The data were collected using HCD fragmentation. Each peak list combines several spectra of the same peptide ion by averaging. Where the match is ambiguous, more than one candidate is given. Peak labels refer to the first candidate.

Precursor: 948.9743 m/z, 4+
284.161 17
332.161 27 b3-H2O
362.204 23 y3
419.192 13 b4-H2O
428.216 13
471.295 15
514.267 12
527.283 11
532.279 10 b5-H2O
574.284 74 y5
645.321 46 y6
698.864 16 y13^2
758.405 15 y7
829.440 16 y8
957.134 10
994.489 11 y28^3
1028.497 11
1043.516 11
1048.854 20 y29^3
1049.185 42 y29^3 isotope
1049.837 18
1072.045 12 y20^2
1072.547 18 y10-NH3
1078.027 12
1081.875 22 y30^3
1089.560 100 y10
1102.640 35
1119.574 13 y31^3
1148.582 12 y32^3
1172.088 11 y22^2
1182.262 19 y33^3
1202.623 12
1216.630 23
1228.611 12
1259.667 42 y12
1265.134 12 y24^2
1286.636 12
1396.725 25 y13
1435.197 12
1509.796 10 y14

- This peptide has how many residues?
  Residues: 35.

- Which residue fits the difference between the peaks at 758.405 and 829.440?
  The residue mass of alanine (A) is 71.037, which matches the gap of 71.035.

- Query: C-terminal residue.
  Lysine (K).

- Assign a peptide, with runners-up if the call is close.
  FTTSLVYLSDHGESLGENGIYLHGLPYAIAPDSQK
Conf.: 0.99

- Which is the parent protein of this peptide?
  Phosphoethanolamine transferase EptA (eptA, P30845), residues 446 to 480.